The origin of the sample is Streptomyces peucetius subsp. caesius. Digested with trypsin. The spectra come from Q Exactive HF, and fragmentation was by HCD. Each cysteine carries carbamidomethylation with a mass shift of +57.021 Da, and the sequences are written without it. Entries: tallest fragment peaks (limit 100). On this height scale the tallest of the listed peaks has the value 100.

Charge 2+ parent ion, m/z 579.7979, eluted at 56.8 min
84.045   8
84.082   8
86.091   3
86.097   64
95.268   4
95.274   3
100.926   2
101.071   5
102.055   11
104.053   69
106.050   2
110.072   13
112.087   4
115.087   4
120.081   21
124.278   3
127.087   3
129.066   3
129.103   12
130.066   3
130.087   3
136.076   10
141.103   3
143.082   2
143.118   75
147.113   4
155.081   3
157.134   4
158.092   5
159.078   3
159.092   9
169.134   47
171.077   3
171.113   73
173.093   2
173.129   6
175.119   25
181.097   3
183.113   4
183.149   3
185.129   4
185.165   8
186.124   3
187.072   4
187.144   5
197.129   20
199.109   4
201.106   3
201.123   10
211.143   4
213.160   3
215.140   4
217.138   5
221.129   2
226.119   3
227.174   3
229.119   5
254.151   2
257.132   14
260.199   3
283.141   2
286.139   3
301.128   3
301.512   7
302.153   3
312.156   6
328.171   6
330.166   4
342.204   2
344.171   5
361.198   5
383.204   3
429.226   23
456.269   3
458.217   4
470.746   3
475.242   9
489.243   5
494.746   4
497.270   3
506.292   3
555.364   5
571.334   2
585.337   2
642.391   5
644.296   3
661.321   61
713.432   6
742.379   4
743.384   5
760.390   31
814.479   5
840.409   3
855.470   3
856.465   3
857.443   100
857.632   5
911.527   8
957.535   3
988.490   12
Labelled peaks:
104.053,immonium M
112.087,immonium R-NH3
143.118,a(2)
158.092,y(1)-NH3
159.092,immonium W
169.134,int PV-CO
171.113,b(2)
175.119,y(1)
197.129,int PV
301.128,int WN
302.153,b(3)
328.171,int VMP
344.171,y(2)-NH3
361.198,y(2)
429.226,y(6)^2
458.217,y(3)-NH3
475.242,y(3)
494.746,y(7)^2
644.296,y(4)-NH3
661.321,y(4)
760.390,y(5)
840.409,y(6)-NH3
857.443,y(6)
988.490,y(7)
Proposed sequence: AVMPVWNWR
Conf.: secure, 99%
Molecular formula: C55H79N15O11S
Error: +0.7 ppm
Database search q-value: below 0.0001
Precursor neutral mass: 1157.581 Da